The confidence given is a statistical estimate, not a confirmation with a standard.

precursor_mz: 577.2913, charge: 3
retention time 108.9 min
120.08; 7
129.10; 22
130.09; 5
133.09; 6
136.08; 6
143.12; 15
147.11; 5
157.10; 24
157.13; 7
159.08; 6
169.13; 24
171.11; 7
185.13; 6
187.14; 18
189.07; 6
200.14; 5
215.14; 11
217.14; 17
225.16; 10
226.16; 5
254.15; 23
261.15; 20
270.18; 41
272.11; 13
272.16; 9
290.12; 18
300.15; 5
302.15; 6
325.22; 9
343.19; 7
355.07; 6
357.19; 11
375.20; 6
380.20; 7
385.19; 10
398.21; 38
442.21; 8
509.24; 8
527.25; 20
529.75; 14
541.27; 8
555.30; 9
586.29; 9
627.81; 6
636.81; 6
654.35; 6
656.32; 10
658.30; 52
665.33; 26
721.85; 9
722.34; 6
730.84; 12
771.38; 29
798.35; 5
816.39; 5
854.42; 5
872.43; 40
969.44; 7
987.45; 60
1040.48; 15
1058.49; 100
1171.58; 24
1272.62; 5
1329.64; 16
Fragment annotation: y1 +K (147.11), y3 +GG (261.15), y4 +H (398.21), y5 +E (527.25), y6 +M (658.30), y7 +L (771.38), y8 +T (872.43), y9 +D (987.45), y10 +A (1058.49), y10++ (529.75), y11 +I (1171.58), y11++ (586.29), y12 +T (1272.62), y12++ (636.81), y13 +G (1329.64), y13++ (665.33), y14++ +M (730.84), b2 +VG (157.10), b3 +L (270.18), y1-NH3 (130.09), y4-H2O (380.20), y5-H2O (509.24), y8-H2O (854.42), y9-H2O (969.44), y10-H2O (1040.48), y12-H2O++ (627.81), y13-H2O++ (656.32), y14-H2O++ (721.85), y14-NH3++ (722.34), b6-H2O (541.27), b7-H2O (654.35), a2 (129.10), int. GL-CO (143.12), int. IA-CO (157.13), int. GT (159.08), int. GL (171.11), int. IA (185.13), int. TI-CO (187.14), int. MG (189.07), int. TI (215.14), int. GTI-H2O (254.15), int. MGT-H2O (272.11), int. GTI (272.16), int. MGT (290.12), int. IAD (300.15), int. GLM (302.15), int. GTIA (343.19)
Sequences that fit:
- VGLMGTIADTLMEHGGK 0.99
Modified residues: none
Formula: C73H124N20O24S2
Theoretical neutral mass: 1728.8539 Da
Explained intensity: 84%
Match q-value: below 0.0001
Protein: Cytokinin riboside 5'-monophosphate phosphoribohydrolase (BATR1942_15220, A0ABM5M1N2)
Taxon: Bacillus atrophaeus
Residues the ladder does not order: V1-G2

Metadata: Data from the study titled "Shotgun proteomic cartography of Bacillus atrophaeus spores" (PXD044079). Species of origin: Bacillus atrophaeus ATCC 9372. Digestion protease: trypsin. The peptides were measured on Q Exactive HF.